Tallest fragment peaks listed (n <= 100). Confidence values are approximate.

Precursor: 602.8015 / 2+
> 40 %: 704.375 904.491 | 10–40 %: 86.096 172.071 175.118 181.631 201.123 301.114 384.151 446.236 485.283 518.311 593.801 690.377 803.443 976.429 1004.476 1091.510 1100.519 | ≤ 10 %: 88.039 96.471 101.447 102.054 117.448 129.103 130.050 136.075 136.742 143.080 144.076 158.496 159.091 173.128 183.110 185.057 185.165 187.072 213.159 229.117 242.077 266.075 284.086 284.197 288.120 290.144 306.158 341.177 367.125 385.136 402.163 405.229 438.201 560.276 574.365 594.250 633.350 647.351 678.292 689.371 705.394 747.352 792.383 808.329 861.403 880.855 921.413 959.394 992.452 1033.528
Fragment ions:
86.096  L/I immonium
102.054  E immonium
144.076  a2
172.071  b2
173.128  internal TV-CO
175.118  y1
185.165  internal IV-CO
187.072  internal GE
201.123  internal TV
213.159  internal IV
284.086  b3-NH3
288.120  internal GET
301.114  b3
306.158  y2
384.151  b4-H2O
385.136  b4-NH3
402.163  b4
405.229  y3
518.311  y4
593.801  p-H2O^2
647.351  y5
704.375  y6
803.443  y7
904.491  y8
1033.528  y9
Assignment: NGETVGEIVMR - very high
Monoisotopic mass: 1203.5918 Da
Precursor mass error: -2.8 ppm
Cleavages seen: 9 of 10
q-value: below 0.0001

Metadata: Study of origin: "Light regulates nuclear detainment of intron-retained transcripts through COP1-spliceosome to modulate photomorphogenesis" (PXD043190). In terms of species, the sample is from Arabidopsis thaliana. Sample details: genotype: DCS1 overexpression (YFP tag); treatment: immunoprecipitation bait DCS1 (YFP tag). Digest: trypsin. Measured on Orbitrap Fusion (HCD).